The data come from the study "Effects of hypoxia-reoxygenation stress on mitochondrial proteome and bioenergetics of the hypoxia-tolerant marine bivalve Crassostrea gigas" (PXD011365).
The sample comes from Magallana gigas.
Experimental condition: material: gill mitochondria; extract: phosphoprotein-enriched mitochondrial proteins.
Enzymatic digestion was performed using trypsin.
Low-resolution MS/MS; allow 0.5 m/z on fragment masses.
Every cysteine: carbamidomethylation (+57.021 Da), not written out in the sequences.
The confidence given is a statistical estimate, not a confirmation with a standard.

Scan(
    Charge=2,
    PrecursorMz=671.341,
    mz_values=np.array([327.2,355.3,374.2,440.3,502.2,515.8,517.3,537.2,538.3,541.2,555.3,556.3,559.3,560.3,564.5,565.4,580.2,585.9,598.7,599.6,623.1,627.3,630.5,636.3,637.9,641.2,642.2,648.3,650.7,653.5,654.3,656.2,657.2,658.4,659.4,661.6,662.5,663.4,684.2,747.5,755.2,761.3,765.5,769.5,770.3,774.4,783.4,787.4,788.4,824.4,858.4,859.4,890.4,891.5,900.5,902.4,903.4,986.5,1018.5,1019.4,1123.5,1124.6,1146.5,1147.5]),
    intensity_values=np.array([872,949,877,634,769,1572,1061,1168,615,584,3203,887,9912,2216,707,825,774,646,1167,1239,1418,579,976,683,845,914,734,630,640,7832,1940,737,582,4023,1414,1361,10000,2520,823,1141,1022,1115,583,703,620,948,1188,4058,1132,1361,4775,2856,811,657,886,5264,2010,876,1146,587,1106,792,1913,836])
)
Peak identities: {"374.2": "y3", "440.3": "b4", "502.2": "y4", "515.8": "y9++", "537.2": "b5-H2O", "541.2": "y5-H2O", "555.3": "b5", "556.3": "b5 isotope", "559.3": "y5", "560.3": "y5 isotope", "658.4": "y6", "659.4": "y6 isotope", "662.5": "precursor-H2O++", "684.2": "b6", "765.5": "b7-H2O", "769.5": "y7-H2O", "783.4": "b7", "787.4": "y7", "788.4": "y7 isotope", "902.4": "y8", "903.4": "y8 isotope"}
What it could be:
- [Gln->pyro-Glu]-QLSKDEVGQQAR [0.99]
Mods: cyclisation to pyroglutamate on the N-terminus
Elemental formula: C55H92N18O21
Cleavages seen: 7 of 11
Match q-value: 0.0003
Precursor neutral mass: 1340.667 Da
Order not shown by the fragments: Q1-S3, Q10-R12